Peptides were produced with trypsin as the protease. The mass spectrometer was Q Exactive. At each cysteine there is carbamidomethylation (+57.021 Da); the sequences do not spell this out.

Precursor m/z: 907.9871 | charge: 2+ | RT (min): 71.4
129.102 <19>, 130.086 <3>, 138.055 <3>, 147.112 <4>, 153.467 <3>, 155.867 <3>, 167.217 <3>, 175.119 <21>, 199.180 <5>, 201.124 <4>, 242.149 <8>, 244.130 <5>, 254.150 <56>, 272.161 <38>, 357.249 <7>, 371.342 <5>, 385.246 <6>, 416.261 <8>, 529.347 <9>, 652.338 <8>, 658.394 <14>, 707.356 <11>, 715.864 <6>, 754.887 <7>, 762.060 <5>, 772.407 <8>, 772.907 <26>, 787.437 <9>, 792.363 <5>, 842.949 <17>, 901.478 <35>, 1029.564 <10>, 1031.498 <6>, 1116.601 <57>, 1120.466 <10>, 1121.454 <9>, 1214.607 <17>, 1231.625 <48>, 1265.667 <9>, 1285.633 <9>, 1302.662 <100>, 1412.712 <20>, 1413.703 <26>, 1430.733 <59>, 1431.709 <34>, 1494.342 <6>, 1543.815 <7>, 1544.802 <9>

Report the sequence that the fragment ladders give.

The neutral mass of the precursor (m/z 907.9871, 2+) is 1813.960 Da.

Stepping through the y ions from the C-terminus, beginning from water plus a proton (19.018):
y1 175.119: +156.101 = R
y3 416.261: +241.142 = a gap (could be L/I + Q, in either order)
y4 529.347: +113.086 = L/I
y5 658.394: +129.047 = E
y6 787.437: +129.043 = E
y7 901.478: +114.041 = N
y8 1029.564: +128.086 = K
y9 1116.601: +87.037 = S
y10 1231.625: +115.024 = D
y11 1302.662: +71.037 = A
y12 1430.733: +128.071 = Q
y13 1543.815: +113.082 = L/I
Going from the last y ion to the whole peptide (MH+): 271.15 = an unassigned stretch

b ions read from the N-terminal end; the starting point is a proton (1.007):
b 272.161: +271.154 = an unassigned stretch
b 385.246: +113.085 = L/I

Putting the steps together: <271.154>LQADSKNEEL<241.142>R. This is not a full sequence. L is written for L/I.

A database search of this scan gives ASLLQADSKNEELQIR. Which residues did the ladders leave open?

ASL accounts for the 271.154 gap (calc. 271.153).
QI accounts for the 241.142 gap (calc. 241.143).
Whole peptide: calculated 1813.953 Da, measured 1813.960.

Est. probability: 99%
Fragment annotation:
m/z 175.12: y1
m/z 416.26: y3
m/z 529.35: y4
m/z 658.39: y5
m/z 787.44: y6
m/z 901.48: y7
m/z 1029.56: y8
m/z 1116.60: y9
m/z 1231.63: y10
m/z 1302.66: y11
m/z 1430.73: y12
m/z 715.86: y12²⁺
m/z 1543.82: y13
m/z 772.41: y13²⁺
m/z 272.16: b3
m/z 385.25: b4
m/z 1214.61: y10-NH3
m/z 1285.63: y11-NH3
m/z 1412.71: y12-H2O
m/z 1413.70: y12-NH3
m/z 707.36: y12-NH3²⁺
m/z 254.15: b3-H2O
m/z 357.25: a4
m/z 201.12: internal SL
m/z 242.15: internal LQ